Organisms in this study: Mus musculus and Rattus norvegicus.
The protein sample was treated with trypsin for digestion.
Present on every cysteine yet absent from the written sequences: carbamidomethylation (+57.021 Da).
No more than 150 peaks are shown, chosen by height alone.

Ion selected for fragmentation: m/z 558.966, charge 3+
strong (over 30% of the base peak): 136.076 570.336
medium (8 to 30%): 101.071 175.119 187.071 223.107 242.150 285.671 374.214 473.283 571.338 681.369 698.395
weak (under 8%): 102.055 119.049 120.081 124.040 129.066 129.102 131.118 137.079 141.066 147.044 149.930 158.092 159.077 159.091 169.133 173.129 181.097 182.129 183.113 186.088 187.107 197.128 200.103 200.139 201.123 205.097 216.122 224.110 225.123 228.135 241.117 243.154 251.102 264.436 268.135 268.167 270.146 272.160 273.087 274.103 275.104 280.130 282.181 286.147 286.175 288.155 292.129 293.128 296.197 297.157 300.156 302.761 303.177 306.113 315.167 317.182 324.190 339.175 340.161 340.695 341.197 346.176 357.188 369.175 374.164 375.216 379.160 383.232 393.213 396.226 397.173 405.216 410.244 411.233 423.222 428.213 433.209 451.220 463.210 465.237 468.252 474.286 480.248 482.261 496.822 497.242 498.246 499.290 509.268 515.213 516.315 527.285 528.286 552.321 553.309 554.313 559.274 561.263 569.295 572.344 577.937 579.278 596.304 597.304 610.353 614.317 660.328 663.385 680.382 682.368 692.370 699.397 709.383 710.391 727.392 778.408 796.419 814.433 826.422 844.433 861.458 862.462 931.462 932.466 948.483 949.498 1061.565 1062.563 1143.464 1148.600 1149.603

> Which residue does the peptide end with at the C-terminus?
Arginine (R).

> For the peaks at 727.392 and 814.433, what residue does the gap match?
Gap of 87.041 observed, consistent with residue mass 87.032 for serine (S).

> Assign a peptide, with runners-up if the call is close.
1. GELQVSLSYQPVAQR 99%

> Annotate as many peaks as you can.
175.119 is y1; 303.177 is y2; 374.214 is y3; 473.283 is y4; 570.336 is y5; 285.671 is y5(2+); 698.395 is y6; 861.458 is y7; 948.483 is y8; 1061.565 is y9; 1148.600 is y10; 187.071 is b2; 300.156 is b3; 428.213 is b4; 527.285 is b5; 614.317 is b6; 727.392 is b7; 814.433 is b8; 158.092 is y1-NH3; 286.147 is y2-NH3; 357.188 is y3-NH3; 553.309 is y5-NH3; 681.369 is y6-NH3; 844.433 is y7-NH3; 931.462 is y8-NH3; 509.268 is b5-H2O; 596.304 is b6-H2O; 709.383 is b7-H2O; 796.419 is b8-H2O; 159.077 is a2; 272.160 is a3; 499.290 is a5; 169.133 is internal PV-CO; 173.129 is internal SL-CO; 183.113 is internal SL-H2O; 187.107 is internal VS; 197.128 is internal PV; 200.103 is internal AQ; 200.139 is internal QV-CO; 201.123 is internal SL; 223.107 is internal SY-CO; 228.135 is internal QV; 242.150 is internal LQ; 251.102 is internal SY; 268.167 is internal PVA; 270.146 is internal SLS-H2O; 288.155 is internal SLS; 292.129 is internal YQ; 297.157 is internal QVS-H2O; 315.167 is internal QVS; 379.160 is internal SYQ; 396.226 is internal QPVA; 451.220 is internal SLSY; 101.071 is imm Q; 102.055 is imm E; 136.076 is imm Y; 137.079 is imm Y M+1; 224.110 is internal SY-CO M+1; 243.154 is internal LQ M+1; 286.175 is y5(2+) M+1; 375.216 is y3 M+1; 474.286 is y4 M+1; 528.286 is b5 M+1; 554.313 is y5-NH3 M+1; 571.338 is y5 M+1; 572.344 is y5 M+2; 597.304 is b6-H2O M+1; 682.368 is y6-NH3 M+1; 699.397 is y6 M+1; 710.391 is b7-H2O M+1; 862.462 is y7 M+1; 932.466 is y8-NH3 M+1; 1062.563 is y9 M+1; 1149.603 is y10 M+1

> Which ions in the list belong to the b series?
b2, b3, b4, b5, b6, b7 and b8.

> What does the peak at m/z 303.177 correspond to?
The ion y2 accounts for m/z 303.177: the last 2 residues (QR), charge 1+.